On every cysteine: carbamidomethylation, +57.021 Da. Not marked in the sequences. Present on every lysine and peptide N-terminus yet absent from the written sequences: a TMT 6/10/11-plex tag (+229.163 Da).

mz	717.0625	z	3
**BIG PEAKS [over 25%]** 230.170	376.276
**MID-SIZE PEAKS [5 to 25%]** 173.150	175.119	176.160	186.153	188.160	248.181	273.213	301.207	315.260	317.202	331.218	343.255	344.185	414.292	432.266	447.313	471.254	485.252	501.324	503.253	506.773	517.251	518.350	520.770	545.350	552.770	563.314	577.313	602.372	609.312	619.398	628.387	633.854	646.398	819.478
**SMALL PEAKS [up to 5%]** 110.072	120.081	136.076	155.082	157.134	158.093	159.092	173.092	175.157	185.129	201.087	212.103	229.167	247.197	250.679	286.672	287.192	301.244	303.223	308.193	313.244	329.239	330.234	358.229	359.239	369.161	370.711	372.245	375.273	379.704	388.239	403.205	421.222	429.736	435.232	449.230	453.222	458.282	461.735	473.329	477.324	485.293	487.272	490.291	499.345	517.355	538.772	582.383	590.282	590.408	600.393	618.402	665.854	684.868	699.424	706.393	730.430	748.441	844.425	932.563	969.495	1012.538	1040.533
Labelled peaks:
376.276  y1
447.313  y2
518.350  y3
619.398  y4
748.441  y5
819.478  y6
932.563  y7
301.207  b1
286.672  b3++
344.185  b4++
379.704  b5++
453.222  b6++
517.251  b7++
552.770  b8++
609.312  b9++
665.854  b10++
501.324  y3-NH3
602.372  y4-NH3
730.430  y5-H2O
969.495  b7-CH4SO
1040.533  b8-CH4SO
273.213  a1
230.170  intact tag
Proposed sequence: ARDDAM(+15.99)QAILAETAAK
Confidence: very high, 99%
Modified residues: oxidation on M6
Formula: C85[13C]8H159N23[15N]2O30S
Theoretical neutral mass: 2148.1614 Da
Share of listed intensity explained: 42%
Cleavages seen: 14 of 15
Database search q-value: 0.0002
Protein: V-type proton ATPase subunit E (EHUX00137_LOCUS45757, A0A7S3TX83)
Location: 104-119
Measured neutral mass: 2148.166 Da
Order not shown by the fragments: R2-D3

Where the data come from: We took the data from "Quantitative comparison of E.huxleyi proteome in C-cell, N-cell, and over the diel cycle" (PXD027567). The sample was obtained from Emiliania huxleyi. Cleavage enzyme: trypsin. Setup: Q Exactive HF, HCD.